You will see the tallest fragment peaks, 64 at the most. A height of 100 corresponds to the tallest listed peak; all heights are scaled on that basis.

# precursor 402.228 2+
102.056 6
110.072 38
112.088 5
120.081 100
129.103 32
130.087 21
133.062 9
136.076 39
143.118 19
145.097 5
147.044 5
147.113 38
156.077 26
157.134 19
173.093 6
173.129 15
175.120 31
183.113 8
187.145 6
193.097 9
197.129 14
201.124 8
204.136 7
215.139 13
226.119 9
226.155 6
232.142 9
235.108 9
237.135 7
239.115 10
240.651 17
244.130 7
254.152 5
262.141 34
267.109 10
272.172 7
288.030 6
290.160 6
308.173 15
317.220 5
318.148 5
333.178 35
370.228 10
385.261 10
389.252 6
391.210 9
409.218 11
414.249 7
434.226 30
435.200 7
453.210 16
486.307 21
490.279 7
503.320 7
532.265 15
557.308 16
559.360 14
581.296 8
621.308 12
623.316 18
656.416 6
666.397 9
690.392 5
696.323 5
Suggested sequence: M[+15.9949]GITPLR [very likely, 90%]
PTMs: oxidation on M1
Formula: C34H62N10O10S
Theoretical neutral mass: 802.4371 Da
Explained intensity: 11%
Bond coverage: 4 of 6
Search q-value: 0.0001
Neutral mass: 802.441 Da
Ion assignments:
- 175.120: y1
- 486.307: y4
- 370.228: p-CH4SO 2+
- 385.261: y3
- 656.416: y6
- 290.160: a3
- 112.088: imm(R-NH3)
- 254.152: b3-CH4SO
- 318.148: b3
Another precursor seems to contribute: AVHTVDFTADK [z=3] - y1 147.113, y2 262.141, b3 308.173, y3 333.178, y4 434.226, y5 581.296, b6 623.316, y6 696.323

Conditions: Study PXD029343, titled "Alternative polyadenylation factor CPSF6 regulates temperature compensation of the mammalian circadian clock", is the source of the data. In terms of species, the sample is from Homo sapiens. Sample details: strain: U-2 OS; material: cells. Digested with trypsin. Acquired on Q Exactive HF with HCD.